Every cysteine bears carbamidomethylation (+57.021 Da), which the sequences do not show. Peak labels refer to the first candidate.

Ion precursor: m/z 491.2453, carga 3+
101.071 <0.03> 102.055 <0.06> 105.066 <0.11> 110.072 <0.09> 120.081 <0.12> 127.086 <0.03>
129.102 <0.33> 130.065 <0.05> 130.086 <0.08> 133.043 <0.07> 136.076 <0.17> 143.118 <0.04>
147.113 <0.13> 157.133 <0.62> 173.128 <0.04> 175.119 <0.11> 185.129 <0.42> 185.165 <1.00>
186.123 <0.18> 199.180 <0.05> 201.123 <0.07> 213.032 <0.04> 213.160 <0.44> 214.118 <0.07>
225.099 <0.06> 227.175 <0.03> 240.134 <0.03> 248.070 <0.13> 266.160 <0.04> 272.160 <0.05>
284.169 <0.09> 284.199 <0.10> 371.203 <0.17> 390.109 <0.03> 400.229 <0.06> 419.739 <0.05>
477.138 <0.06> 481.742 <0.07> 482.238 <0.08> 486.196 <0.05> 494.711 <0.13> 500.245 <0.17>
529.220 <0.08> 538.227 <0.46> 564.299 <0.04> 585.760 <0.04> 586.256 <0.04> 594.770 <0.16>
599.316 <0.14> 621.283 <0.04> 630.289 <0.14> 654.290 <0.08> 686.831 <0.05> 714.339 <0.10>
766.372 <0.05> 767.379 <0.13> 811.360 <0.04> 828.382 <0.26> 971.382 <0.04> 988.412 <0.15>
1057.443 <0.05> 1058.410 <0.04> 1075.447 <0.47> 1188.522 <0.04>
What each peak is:
- 147.11: y1
- 284.17: y2
- 371.20: y3
- 500.25: y4
- 599.32: y5
- 714.34: y6
- 828.38: y7
- 988.41: y8
- 494.71: y8(2+)
- 1075.45: y9
- 538.23: y9(2+)
- 1188.52: y10
- 594.77: y10(2+)
- 630.29: y11(2+)
- 686.83: y12(2+)
- 213.16: b2
- 284.20: b3
- 129.10: y1-H2O
- 130.09: y1-NH3
- 266.16: y2-H2O
- 482.24: y4-H2O
- 811.36: y7-NH3
- 971.38: y8-NH3
- 486.20: y8-NH3(2+)
- 1057.44: y9-H2O
- 1058.41: y9-NH3
- 529.22: y9-H2O(2+)
- 585.76: y10-H2O(2+)
- 586.26: y10-NH3(2+)
- 621.28: y11-H2O(2+)
- 185.17: a2
- 157.13: internal LA-CO
- 173.13: internal LS-CO
- 185.13: internal LA
- 201.12: internal LS
- 225.10: internal SH
- 248.07: internal SC
- 272.16: internal ALS
- 390.11: internal CND
- 477.14: internal SCND
- 102.06: immonium E
- 110.07: immonium H
- 133.04: immonium C(cam)
Candidate peptides:
* VLALSCNDVESHK (almost certain, 99%)
Chemical formula: C61H102N18O22S
Calculated monoisotopic mass: 1470.7137 Da
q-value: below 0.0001
Neutral mass: 1470.714 Da

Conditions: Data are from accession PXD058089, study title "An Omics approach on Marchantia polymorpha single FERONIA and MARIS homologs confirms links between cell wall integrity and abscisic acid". Derived from Marchantia polymorpha. Conditions of this sample: run type: fraction series; material: thallus with rhizoids; pooled conditions: Tak-1, Tak-2, Mpfer-1, Mpmri-1; extract: strong cation exchange fractionation; fraction: SCX fraction 8. Enzymatic digestion was performed using trypsin. Instrument used: Q Exactive Plus. Fragmentation used: HCD.